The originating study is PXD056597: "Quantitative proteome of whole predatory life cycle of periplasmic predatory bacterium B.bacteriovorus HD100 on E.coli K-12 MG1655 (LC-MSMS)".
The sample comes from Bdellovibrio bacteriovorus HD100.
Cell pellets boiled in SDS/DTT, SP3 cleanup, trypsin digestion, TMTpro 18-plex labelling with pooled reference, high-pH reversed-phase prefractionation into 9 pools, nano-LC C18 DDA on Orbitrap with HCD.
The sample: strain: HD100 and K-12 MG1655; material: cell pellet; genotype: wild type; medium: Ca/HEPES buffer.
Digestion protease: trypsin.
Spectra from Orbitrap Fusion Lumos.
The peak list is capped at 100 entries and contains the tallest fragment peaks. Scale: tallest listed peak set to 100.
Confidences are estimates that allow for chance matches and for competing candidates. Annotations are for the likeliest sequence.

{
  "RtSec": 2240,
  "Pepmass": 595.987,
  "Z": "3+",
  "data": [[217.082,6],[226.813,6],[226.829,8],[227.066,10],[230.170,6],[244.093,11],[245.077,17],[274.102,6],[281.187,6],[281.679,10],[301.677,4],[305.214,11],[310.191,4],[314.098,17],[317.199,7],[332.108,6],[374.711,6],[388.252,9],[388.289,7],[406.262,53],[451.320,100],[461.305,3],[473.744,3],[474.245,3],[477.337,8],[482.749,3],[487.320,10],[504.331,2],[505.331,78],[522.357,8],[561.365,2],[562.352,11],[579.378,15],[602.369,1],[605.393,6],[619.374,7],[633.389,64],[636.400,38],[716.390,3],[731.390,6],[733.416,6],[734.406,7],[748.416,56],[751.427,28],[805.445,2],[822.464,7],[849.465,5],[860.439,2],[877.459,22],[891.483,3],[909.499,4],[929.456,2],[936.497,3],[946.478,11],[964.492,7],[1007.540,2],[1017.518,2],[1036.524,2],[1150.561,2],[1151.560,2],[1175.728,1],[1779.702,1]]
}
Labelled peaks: 451.32 [y1+]; 579.38 [y2+]; 636.40 [y3+]; 751.43 [y4+]; 822.46 [y5+]; 909.50 [y6+]; 406.26 [b1+]; 505.33 [b2+]; 633.39 [b3+]; 748.42 [b4+]; 877.46 [b5+]; 964.49 [b6+]; 1150.56 [b8+]; 561.37 [y2-H2O+]; 562.35 [y2-NH3+]; 281.68 [y2-NH3++]; 619.37 [y3-NH3+]; 310.19 [y3-NH3++]; 733.42 [y4-H2O+]; 734.41 [y4-NH3+]; 805.45 [y5-NH3+]; 891.48 [y6-H2O+]; 487.32 [b2-H2O+]; 731.39 [b4-NH3+]; 860.44 [b5-NH3+]; 946.48 [b6-H2O+]; 1017.52 [b7-H2O+]; 477.34 [a2+]; 605.39 [a3+]; 849.47 [a5+]; 936.50 [a6+]; 217.08 [int(ES)]; 227.07 [int(DE-H2O)]; 244.09 [int(QD)]; 245.08 [int(DE)]; 274.10 [int(SAD)]; 314.10 [int(DES-H2O)]; 332.11 [int(DES)]; 305.21 [whole tag]; 1151.56 [b8+ M+1]
What it could be:
- (+304.21)-TVQDESADGQK(+304.21) | firm, 99%
PTMs: a TMTpro tag on the N-terminus and a TMTpro tag on K11; Formula: C62[13C]14H126N16[15N]4O28; Calculated mass: 1784.9402 Da; Matched intensity: 88%; Bond coverage: 10 of 10; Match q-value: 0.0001; Protein match: Putative transcriptional regulator (Bd3060, Q6MIT8); Protein positions: 9-19; Precursor neutral mass: 1784.939 Da